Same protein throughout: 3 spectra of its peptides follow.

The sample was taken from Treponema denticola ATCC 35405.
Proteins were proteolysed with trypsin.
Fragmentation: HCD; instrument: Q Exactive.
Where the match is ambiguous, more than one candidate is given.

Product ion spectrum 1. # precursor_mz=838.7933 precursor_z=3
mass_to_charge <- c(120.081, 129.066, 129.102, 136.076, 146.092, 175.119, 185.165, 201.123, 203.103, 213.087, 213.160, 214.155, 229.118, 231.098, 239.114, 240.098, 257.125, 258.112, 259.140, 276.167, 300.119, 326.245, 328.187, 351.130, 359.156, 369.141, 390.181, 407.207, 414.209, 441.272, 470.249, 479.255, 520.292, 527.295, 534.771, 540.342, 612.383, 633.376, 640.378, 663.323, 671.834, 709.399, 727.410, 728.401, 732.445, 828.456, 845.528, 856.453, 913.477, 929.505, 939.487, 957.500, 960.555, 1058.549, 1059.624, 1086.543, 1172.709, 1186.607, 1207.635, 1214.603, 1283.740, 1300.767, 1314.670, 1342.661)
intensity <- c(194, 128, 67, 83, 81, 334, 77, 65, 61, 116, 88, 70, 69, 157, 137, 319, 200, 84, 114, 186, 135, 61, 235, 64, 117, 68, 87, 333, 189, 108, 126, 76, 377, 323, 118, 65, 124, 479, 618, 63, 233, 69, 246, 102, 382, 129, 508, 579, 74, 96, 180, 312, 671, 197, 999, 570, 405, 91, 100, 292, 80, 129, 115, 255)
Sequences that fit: {"RQEILSETEQQIVDLVLLMTR": 0.99}
Fragment assignments: 175.119 [y1], 185.165 [internal-IV-CO], 201.123 [internal-LS], 203.103 [internal-ET-CO], 213.087 [internal-ET-H2O], 213.160 [internal-IV], 229.118 [internal-DL], 231.098 [internal-ET], 257.125 [internal-QQ], 259.140 [y2-NH3], 276.167 [y2], 326.245 [internal-LVL], 328.187 [internal-IVD], 359.156 [internal-TEQ], 390.181 [y3-NH3], 407.207 [y3], 414.209 [b3], 441.272 [internal-IVDL], 470.249 [b8-H2O++], 479.255 [b8++], 520.292 [y4], 527.295 [b4], 534.771 [b9-H2O++], 612.383 [a5], 633.376 [y5], 640.378 [b5], 663.323 [b11-NH3++], 671.834 [b11++], 709.399 [b6-H2O], 727.410 [b6], 732.445 [y6], 828.456 [a7], 845.528 [y7], 856.453 [b7], 929.505 [a8], 939.487 [b8-H2O], 957.500 [b8], 960.555 [y8], 1058.549 [a9], 1059.624 [y9], 1086.543 [b9], 1172.709 [y10], 1186.607 [a10], 1214.603 [b10], 1283.740 [y11-NH3], 1300.767 [y11], 1314.670 [a11], 1342.661 [b11]

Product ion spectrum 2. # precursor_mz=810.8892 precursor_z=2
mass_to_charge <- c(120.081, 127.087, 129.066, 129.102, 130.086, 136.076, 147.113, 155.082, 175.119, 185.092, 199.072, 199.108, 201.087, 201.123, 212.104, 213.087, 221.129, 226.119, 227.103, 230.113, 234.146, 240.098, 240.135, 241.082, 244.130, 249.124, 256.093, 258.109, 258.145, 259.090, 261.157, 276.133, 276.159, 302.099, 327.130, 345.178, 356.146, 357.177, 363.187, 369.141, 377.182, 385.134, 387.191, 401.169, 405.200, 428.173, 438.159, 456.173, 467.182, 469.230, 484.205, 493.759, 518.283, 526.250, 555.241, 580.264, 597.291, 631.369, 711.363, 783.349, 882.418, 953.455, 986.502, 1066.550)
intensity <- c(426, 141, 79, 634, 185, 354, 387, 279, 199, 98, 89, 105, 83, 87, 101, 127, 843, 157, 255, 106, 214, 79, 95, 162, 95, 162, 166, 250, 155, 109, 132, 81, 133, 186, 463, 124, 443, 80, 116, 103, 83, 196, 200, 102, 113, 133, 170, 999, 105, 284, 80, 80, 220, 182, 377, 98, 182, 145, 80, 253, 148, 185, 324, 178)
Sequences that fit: {"TFQEEPEEIIEEK": 0.99}
Fragment assignments: 120.081 [immonium F], 129.102 [y1-H2O], 130.086 [y1-NH3], 147.113 [y1], 221.129 [a2], 249.124 [b2], 258.145 [y2-H2O], 276.159 [y2], 356.146 [internal-EEP], 377.182 [b3], 387.191 [y3-H2O], 405.200 [y3], 469.230 [internal-PEEI], 484.205 [internal-QEEP], 493.759 [y8++], 518.283 [y4], 631.369 [y5], 711.363 [internal-PEEIIE], 986.502 [y8]

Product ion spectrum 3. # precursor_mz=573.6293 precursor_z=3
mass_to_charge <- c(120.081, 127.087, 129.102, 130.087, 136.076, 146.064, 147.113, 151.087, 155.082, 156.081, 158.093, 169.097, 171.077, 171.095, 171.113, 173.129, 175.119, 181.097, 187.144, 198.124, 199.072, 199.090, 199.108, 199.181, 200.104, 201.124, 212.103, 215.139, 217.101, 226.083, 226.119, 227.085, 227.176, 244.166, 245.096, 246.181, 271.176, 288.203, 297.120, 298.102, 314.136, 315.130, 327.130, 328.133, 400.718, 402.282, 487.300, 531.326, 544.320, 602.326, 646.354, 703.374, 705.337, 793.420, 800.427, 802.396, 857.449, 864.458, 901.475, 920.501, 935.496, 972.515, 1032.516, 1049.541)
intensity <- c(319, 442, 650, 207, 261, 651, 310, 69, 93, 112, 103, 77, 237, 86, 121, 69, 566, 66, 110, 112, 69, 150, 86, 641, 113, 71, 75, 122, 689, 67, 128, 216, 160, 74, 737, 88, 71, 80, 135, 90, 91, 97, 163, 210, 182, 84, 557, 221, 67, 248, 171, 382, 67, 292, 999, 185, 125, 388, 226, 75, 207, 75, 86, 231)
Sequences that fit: {"IIEDAQNAAFDEVKR": 0.99}
Fragment assignments: 120.081 [immonium F], 158.093 [y1-NH3], 175.119 [y1], 199.181 [a2], 227.176 [b2], 315.130 [internal-DAQ], 402.282 [y3], 531.326 [y4], 646.354 [y5], 793.420 [y6], 864.458 [y7], 935.496 [y8], 1032.516 [y9-NH3], 1049.541 [y9]

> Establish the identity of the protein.
Flagellar assembly protein FliH (TDE_1217, Q73ND8).

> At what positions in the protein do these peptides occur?
TFQEEPEEIIEEK (26-38), IIEDAQNAAFDEVKR (79-93), RQEILSETEQQIVDLVLLMTR (176-196).

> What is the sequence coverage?
16% of the sequence (49 out of 308 residues).